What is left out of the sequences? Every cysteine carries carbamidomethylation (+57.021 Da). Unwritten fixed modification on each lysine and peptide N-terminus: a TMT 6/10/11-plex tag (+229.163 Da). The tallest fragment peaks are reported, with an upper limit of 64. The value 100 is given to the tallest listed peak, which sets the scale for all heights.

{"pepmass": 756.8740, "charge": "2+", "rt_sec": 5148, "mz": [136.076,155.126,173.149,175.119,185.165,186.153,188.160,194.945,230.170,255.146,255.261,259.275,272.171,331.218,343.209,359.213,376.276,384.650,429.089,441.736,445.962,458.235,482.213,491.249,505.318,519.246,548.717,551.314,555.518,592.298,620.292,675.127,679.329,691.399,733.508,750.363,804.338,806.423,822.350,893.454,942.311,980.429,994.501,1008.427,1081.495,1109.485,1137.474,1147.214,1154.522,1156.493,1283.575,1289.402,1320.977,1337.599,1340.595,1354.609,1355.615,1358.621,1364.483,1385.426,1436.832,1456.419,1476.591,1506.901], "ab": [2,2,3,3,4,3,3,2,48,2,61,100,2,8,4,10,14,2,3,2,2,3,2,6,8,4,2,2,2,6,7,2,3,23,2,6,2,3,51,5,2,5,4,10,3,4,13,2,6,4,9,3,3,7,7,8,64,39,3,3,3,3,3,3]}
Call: ECTSDWEK
P(correct): 0.99
Mass error: +0.2 ppm
Share of listed intensity explained: 37%
Backbone bonds with an ion: 7 of 7
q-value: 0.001
Protein's organism: Mytilus galloprovincialis
Fragment annotation: 376.276 (y1), 505.318 (y2), 691.399 (y3), 806.423 (y4), 893.454 (y5), 994.501 (y6), 1154.522 (y7), 359.213 (b1), 519.246 (b2), 620.292 (b3), 822.350 (b5), 1008.427 (b6), 1137.474 (b7), 804.338 (b5-H2O), 331.218 (a1), 491.249 (a2), 592.298 (a3), 980.429 (a6), 230.170 (whole tag)

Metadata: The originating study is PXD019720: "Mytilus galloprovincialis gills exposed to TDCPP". Sample species: Mytilus galloprovincialis. Recorded for this sample: run type: fraction series; material: gills; mixed conditions: control, solvent control (acetone) and TDCPP 10 µg/L at 7 and 28 days; extract: high pH reversed-phase peptide fraction; fraction: fraction 2. Digested with trypsin. Which instrument? LTQ Orbitrap Elite.